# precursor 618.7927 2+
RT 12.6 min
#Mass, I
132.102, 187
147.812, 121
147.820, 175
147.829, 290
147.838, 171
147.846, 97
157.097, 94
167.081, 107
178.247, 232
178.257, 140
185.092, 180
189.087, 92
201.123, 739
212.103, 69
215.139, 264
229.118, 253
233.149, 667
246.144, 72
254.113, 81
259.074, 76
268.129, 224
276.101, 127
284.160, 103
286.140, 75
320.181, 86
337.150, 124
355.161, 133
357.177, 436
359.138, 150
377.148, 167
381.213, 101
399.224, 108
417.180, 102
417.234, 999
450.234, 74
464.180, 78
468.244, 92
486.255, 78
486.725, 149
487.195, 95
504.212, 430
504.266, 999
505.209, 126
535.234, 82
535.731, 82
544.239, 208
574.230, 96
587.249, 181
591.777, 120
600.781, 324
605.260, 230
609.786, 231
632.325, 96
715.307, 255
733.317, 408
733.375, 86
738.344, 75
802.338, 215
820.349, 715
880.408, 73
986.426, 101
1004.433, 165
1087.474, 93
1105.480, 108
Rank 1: DIQM[Oxidation]TQSPSTL
Assignment confidence: high
Precursor error: +0.4 ppm
Explained intensity: 73%
Neutral mass: 1235.571 Da
Stretches of unproven order: D1-I2
Identified fragments: 132.102 [y1], 157.097 [internal SP-CO], 167.081 [internal SP-H2O], 185.092 [internal SP], 189.087 [internal ST], 201.123 [a2], 215.139 [y2-H2O], 229.118 [b2], 233.149 [y2], 268.129 [internal PST-H2O], 276.101 [internal QM[Oxidation]], 286.140 [internal PST], 320.181 [y3], 357.177 [b3], 359.138 [internal QM[Oxidation]T-H2O], 377.148 [internal QM[Oxidation]T], 399.224 [y4-H2O], 417.234 [y4], 464.180 [internal M[Oxidation]TQS], 486.255 [y5-H2O], 504.212 [b4], 504.266 [y5], 505.209 [internal QM[Oxidation]TQ], 587.249 [b5-H2O], 605.260 [b5], 609.786 [p-H2O 2+], 632.325 [y6], 715.307 [b6-H2O], 733.317 [b6], 733.375 [y7], 802.338 [b7-H2O], 820.349 [b7], 880.408 [y8], 986.426 [b9-H2O], 1004.433 [b9], 1087.474 [b10-H2O], 1105.480 [b10]

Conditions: Sample from Homo sapiens. Proteolysis was carried out with trypsin. Peptides were fragmented with HCD and the spectra were recorded on Orbitrap Fusion Lumos.